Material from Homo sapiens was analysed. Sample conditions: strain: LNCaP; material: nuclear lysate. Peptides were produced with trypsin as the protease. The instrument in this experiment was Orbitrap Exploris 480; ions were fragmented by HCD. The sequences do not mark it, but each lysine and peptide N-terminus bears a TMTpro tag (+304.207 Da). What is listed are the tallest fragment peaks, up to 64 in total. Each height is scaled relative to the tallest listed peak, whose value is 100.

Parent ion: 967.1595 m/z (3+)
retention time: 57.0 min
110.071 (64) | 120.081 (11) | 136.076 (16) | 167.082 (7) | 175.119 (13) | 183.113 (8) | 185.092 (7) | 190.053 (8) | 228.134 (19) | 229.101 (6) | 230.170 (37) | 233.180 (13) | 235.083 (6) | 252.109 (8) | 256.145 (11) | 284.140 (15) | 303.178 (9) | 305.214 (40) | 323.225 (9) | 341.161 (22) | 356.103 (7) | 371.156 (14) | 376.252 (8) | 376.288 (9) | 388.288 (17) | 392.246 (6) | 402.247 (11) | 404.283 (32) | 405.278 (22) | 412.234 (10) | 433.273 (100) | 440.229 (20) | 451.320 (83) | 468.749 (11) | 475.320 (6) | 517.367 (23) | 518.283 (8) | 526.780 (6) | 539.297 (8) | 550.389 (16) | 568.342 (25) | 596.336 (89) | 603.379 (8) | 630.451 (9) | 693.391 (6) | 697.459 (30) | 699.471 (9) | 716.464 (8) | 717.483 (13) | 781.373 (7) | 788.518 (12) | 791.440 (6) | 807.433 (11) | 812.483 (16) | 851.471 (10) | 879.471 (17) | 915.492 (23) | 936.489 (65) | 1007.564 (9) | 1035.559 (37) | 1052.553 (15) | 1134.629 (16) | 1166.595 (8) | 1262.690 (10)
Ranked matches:
1) QYPWGVVQVENENHCDFVK [99%]
Elemental formula: C119[13C]14H197N29[15N]4O37S
Calculated mass: 2898.4620 Da
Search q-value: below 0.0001
Measured neutral mass: 2898.457 Da
Annotation:
433.27  b1
596.34  b2
451.32  y1
936.49  b5
110.07  imm. H
305.21  intact tag
1035.56  b6
697.46  y3
568.34  a2
915.49  y5
405.28  a1
341.16  internal PWG
440.23  internal PWGV
228.13  internal VQ
879.47  b4
136.08  imm. Y
1134.63  b7
812.48  y4
550.39  y2
284.14  internal PW
1052.55  y6
120.08  imm. F
256.15  internal PW-28
851.47  a4
1262.69  b8
1007.56  a6
1166.60  y7
539.30  internal PWGVV
252.11  internal NH
356.10  internal HCD
526.78  y6^2
693.39  b3